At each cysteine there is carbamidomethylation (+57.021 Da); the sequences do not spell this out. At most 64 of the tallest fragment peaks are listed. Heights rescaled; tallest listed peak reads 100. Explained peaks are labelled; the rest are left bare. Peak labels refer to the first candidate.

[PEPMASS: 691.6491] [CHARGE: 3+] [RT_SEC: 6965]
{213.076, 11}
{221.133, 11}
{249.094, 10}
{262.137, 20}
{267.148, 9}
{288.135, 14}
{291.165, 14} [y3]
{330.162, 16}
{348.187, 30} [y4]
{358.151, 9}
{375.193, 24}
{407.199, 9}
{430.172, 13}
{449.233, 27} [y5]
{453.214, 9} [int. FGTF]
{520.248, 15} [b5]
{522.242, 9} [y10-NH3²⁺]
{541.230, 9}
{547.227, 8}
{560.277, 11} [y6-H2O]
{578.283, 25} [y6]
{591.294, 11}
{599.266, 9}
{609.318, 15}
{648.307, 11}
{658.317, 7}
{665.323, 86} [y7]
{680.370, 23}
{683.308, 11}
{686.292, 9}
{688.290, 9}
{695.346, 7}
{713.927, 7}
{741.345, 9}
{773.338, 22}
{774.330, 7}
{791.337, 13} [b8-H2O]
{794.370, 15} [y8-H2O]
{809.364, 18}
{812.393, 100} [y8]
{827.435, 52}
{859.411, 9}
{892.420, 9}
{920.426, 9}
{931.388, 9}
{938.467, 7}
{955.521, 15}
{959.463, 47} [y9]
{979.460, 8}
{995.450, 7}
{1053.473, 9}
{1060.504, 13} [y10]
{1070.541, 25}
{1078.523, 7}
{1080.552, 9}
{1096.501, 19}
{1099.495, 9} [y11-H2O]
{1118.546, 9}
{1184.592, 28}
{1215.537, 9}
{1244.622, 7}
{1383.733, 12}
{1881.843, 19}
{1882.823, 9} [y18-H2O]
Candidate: TATM(ox)VDSSFGTFFSETGSGK
Reliability: 0.90
Monoisotopic mass: 2071.9045 Da | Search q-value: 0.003 | Source protein: Tubulin alpha chain (tubal3.S, Q6NRV3) | Order not shown by the fragments: T1-V5, D6-G10, S18-K20

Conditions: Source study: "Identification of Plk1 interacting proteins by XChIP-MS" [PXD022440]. The biological source of the sample is Xenopus laevis. Conditions of this sample: material: chromatin immunoprecipitate from sperm nuclei replicated in egg extract; extract: formaldehyde cross-linked chromatin immunoprecipitation, in-gel tryptic digest. Proteins were proteolysed with trypsin. Spectra were acquired on TripleTOF 4600.